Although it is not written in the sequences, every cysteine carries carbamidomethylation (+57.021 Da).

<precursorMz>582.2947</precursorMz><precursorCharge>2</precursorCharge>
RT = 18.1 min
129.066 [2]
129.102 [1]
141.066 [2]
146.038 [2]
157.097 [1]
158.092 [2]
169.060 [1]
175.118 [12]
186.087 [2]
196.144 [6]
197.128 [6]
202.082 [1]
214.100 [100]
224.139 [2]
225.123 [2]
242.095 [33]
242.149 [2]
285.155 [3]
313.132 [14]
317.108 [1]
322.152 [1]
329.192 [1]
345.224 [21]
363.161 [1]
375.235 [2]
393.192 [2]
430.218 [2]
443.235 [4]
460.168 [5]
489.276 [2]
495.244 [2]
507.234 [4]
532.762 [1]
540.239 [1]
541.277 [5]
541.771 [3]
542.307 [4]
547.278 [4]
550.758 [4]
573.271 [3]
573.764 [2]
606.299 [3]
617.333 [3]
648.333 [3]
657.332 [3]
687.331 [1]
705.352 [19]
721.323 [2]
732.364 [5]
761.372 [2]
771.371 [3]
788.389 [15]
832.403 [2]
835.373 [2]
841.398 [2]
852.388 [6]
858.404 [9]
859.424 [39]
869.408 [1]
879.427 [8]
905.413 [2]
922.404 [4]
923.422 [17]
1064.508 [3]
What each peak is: 175.118 = y1, 375.235 = y3, 489.276 = y4, 617.333 = y5, 732.364 = y6, 879.427 = y7, 1064.508 = y9, 532.762 = y9^2+, 157.097 = b2, 285.155 = b3, 158.092 = y1-17, 495.244 = y8-18^2+, 129.102 = a2
Proposed peptide: VGQFDQNTVR [90%]
Elemental formula: C49H78N16O17
Precursor error: +1.5 ppm
Explained intensity: 11%
Cleavages seen: 8 of 9
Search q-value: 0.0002
Stretches of unproven order: T8-V9

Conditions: Digested with trypsin. Recorded with HCD fragmentation (instrument: Q Exactive).